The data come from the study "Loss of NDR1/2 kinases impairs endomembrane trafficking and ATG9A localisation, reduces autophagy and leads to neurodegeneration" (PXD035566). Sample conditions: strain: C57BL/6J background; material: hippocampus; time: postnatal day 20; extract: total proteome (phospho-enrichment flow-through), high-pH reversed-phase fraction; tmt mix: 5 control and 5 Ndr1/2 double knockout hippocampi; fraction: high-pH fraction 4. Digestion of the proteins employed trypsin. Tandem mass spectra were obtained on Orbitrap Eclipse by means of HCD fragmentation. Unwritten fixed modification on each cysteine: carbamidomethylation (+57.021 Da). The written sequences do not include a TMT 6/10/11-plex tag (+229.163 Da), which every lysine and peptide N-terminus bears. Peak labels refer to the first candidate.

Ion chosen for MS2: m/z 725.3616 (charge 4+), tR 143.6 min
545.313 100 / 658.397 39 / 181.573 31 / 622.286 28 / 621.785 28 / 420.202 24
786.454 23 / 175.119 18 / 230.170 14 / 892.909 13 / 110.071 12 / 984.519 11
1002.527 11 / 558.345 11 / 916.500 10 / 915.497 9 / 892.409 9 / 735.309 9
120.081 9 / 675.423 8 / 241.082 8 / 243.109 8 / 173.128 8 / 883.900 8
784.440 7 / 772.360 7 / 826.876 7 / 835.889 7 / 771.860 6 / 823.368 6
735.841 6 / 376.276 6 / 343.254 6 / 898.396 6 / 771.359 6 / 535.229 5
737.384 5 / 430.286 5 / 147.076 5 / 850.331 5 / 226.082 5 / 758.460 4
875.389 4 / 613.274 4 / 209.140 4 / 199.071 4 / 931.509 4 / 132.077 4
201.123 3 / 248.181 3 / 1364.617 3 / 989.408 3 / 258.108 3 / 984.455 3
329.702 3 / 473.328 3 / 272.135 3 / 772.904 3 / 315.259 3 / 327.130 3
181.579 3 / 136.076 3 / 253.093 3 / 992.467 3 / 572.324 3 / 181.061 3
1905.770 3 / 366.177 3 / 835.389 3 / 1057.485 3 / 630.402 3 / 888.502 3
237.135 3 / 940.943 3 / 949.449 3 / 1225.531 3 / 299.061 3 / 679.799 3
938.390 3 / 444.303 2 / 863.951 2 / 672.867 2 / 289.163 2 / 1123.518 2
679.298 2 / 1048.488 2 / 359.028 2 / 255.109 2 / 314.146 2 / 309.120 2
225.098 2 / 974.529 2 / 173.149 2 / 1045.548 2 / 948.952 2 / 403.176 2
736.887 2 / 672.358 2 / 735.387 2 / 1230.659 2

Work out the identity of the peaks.
y1 at 175.12; y2 at 289.16; y3 at 420.20; y4 at 535.23; y6 at 735.31; y7 at 850.33; y10²⁺ at 621.79; y11²⁺ at 679.30; y12²⁺ at 735.84; y13²⁺ at 771.36; y14²⁺ at 835.39; y15²⁺ at 892.41; y16²⁺ at 948.95; y17²⁺ at 992.47; b1 at 343.25; b2 at 430.29; b3 at 545.31; b4 at 658.40; b5 at 786.45; b6 at 915.50; b7 at 1002.53; y2-NH3 at 272.14; y3-NH3 at 403.18; y8-NH3 at 989.41; y10-NH3 at 1225.53; y10-NH3²⁺ at 613.27; y14-NH3²⁺ at 826.88; y15-NH3²⁺ at 883.90; b7-H2O at 984.52; a1 at 315.26; a4 at 630.40; a5 at 758.46; a7 at 974.53; int SI-CO at 173.13; int SI at 201.12; int HV-CO at 209.14; int DH-CO at 225.10; int HV at 237.14; int NQ at 243.11; int DH at 253.09; int QE at 258.11; int NQA at 314.15; int LDH at 366.18; immonium H at 110.07; whole tag at 230.17; y10²⁺ M+1 at 622.29; y11²⁺ M+1 at 679.80; y13²⁺ M+1 at 771.86; y13²⁺ M+2 at 772.36; y15²⁺ M+1 at 892.91; b6 M+1 at 916.50; y16²⁺ M+1 at 949.45

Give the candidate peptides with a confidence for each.
LSDLQESINQALDHVRDAEDMNR [99%]

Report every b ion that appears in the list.
b1, b2, b3, b4, b5, b6 and b7.